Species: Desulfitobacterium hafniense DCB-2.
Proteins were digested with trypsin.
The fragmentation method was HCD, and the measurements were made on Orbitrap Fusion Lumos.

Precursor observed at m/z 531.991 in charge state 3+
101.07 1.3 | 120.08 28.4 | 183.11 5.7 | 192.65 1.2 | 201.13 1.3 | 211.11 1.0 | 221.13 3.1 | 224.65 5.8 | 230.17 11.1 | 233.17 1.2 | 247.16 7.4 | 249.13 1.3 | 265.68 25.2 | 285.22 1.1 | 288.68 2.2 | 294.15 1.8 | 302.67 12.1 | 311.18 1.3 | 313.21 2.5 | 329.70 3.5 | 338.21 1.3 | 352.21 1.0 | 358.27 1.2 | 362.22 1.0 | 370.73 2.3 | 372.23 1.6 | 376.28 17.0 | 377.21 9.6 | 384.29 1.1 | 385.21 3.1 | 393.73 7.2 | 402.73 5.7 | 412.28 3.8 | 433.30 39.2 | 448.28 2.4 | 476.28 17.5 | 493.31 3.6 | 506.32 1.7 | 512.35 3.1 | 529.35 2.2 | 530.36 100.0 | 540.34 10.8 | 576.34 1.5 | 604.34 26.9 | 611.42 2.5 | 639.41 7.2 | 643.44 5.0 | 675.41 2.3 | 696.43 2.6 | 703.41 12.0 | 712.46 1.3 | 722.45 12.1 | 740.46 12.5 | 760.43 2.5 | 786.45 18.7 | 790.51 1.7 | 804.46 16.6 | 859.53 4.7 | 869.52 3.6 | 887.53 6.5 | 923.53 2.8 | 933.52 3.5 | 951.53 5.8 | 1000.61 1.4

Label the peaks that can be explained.
101.07 Q immonium
120.08 F immonium
183.11 VT-H2O internal
201.13 VT internal
221.13 TF-CO internal
230.17 tag ion
249.13 TF internal
265.68 y3++
358.27 y1-H2O+
376.28 y1+
377.21 b1+
412.28 b2-CH4SO+
433.30 y2+
448.28 a2+
476.28 b2+
512.35 y3-H2O+
530.36 y3+
540.34 b3-CH4SO+
576.34 a3+
604.34 b3+
639.41 b4-CH4SO+
643.44 y4+
675.41 a4+
703.41 b4+
740.46 b5-CH4SO+
786.45 b5-H2O+
790.51 y5+
804.46 b5+
887.53 b6-CH4SO+
923.53 a6+
933.52 b6-H2O+
951.53 b6+
1000.61 b7-CH4SO+

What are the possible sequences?
* [TMT6plex]-M[Oxidation]VQVTFLPGK[TMT6plex] (0.99)